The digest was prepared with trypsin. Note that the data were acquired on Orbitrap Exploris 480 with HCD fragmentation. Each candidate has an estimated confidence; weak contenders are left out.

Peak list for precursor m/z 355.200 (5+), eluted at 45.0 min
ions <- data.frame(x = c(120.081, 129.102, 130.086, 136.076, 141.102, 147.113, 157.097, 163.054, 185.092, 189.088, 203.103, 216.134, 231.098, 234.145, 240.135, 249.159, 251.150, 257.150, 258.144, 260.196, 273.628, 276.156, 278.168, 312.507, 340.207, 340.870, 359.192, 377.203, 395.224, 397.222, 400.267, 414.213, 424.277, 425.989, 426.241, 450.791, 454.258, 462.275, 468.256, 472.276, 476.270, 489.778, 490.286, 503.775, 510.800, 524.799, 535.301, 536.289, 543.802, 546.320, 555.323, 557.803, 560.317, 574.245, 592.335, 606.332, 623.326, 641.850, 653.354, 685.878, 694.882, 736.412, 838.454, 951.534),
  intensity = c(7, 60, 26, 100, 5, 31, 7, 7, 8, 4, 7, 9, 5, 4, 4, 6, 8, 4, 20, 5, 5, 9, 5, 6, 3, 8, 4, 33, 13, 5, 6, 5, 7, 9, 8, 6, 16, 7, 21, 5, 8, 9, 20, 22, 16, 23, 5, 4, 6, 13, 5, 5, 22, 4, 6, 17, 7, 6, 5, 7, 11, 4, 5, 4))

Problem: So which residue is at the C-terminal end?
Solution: It is lysine (K).

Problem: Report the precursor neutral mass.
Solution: First m/z − 1.00728, then × 5: 1770.964 Da.

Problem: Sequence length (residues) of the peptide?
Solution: Its length is 15 residues.

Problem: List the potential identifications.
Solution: APSKSELRHLYLTEK
Estimated probability: 99%
Competing matches: none in contention

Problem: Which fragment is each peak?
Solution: 129.102: y1-H2O, 130.086: y1-NH3, 136.076: imm Y, 141.102: a2, 147.113: y1, 157.097: int PS-CO, 185.092: int PS, 203.103: int TE-CO, 216.134: int SK, 231.098: int TE, 251.150: int HL, 258.144: y2-H2O, 276.156: y2, 359.192: y3-H2O, 377.203: y3, 414.213: int HLY, 426.241: b8-H2O^2, 472.276: y4-H2O, 490.286: y4, 503.775: b9^2, 535.301: y13^3, 560.317: b10^2, 641.850: b11^2, 653.354: y5, 685.878: y11-H2O^2, 694.882: y11^2